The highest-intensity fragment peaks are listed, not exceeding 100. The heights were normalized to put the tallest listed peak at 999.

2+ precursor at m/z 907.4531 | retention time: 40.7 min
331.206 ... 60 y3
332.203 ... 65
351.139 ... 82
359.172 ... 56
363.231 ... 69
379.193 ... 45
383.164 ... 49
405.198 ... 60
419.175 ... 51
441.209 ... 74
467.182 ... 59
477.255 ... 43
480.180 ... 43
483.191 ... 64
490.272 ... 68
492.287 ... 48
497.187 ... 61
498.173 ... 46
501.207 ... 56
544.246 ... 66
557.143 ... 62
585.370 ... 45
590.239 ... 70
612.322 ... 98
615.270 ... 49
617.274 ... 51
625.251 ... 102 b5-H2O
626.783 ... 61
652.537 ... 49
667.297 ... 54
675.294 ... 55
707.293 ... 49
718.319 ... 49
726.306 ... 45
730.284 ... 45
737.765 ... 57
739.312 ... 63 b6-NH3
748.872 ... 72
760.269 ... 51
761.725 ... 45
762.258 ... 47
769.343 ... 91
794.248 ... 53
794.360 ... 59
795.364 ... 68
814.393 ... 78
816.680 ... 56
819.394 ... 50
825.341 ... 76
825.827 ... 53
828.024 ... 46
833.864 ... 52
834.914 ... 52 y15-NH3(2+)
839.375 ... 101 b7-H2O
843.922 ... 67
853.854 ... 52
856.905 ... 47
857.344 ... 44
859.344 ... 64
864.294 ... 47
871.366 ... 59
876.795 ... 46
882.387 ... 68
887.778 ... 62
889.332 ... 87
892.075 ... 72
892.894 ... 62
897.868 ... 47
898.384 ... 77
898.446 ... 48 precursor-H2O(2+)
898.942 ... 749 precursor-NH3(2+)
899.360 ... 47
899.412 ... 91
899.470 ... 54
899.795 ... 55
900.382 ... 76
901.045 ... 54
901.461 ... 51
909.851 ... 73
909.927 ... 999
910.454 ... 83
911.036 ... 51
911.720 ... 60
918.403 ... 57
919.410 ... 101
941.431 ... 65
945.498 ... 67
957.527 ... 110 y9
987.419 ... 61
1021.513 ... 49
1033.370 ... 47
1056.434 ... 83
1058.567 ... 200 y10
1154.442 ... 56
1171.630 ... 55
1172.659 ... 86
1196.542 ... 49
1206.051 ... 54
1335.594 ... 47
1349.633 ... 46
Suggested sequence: QEQEQITGFHTLAGVR
Reliability: 0.50
Also possible: none

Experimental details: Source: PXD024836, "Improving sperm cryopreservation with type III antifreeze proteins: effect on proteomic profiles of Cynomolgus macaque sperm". Enzyme used for proteolysis: trypsin. The data come from timsTOF Pro.